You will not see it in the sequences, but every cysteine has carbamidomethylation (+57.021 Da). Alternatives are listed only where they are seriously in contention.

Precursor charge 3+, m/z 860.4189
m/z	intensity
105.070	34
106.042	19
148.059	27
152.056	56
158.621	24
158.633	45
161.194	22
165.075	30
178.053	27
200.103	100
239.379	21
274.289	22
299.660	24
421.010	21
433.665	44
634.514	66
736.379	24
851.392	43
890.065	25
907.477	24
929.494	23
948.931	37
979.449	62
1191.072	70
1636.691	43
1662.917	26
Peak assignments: 200.103: b2, 851.392: y7, 979.449: y9
Candidate: AQLQEIAQTKAADMTGADIEAM[Oxidation]TR
Confidence: 0.60
Alternative assignments: none found
Measured neutral mass: 2578.235 Da

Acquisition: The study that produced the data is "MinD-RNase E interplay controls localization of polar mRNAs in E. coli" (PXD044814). Taxon: Escherichia coli. The study asks which proteins localize E. coli mRNAs to the cell poles. Polar transcripts tagged with MS2 binding sites, or an untagged binding-site control, were expressed in a minicell-producing strain. Proteins bound to MS2-GFP were pulled down from purified minicells with anti-GFP and identified by LC-MS/MS. Conditions of this sample: strain: chi1488 (minicell-producing); material: minicells (cell poles); extract: anti-GFP pull-down of MS2-GFP-bound RNA, on-bead tryptic digest. The proteins underwent trypsin digestion. Note that the instrument was Q Exactive Plus. Peaks come from MaxQuant's processed lists, in which most multiply charged fragments are given as 1+.